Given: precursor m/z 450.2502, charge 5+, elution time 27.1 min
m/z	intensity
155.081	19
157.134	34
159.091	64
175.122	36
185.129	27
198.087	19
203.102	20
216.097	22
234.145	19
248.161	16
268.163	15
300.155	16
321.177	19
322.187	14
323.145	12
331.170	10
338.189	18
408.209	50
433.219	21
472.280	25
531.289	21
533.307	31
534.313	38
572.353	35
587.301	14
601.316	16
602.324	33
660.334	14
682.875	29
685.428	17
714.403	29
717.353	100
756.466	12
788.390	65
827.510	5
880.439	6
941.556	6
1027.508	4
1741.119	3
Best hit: GPLLSTVSQTQGHNAAQKGPKK (prob. 90%)
Calculated mass: 2246.2131 Da
Explained intensity: 13%
From protein: Kinesin-like protein (Kifc5b, E9PUA5)
Position in protein: 70-91
Species: Mus musculus
Measured neutral mass: 2246.215 Da
Peaks accounted for: 682.88 y13 2+ | 531.29 y10-NH3 2+ | 155.08 b2 | 685.43 y6 | 268.16 b3 | 756.47 y7 | 941.56 y9 | 827.51 y8

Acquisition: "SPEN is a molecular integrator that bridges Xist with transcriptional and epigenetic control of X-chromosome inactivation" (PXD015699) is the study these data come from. The sample was obtained from Mus musculus. The proteins were cleaved with trypsin. Instrument: Q Exactive HF-X; fragmentation: HCD.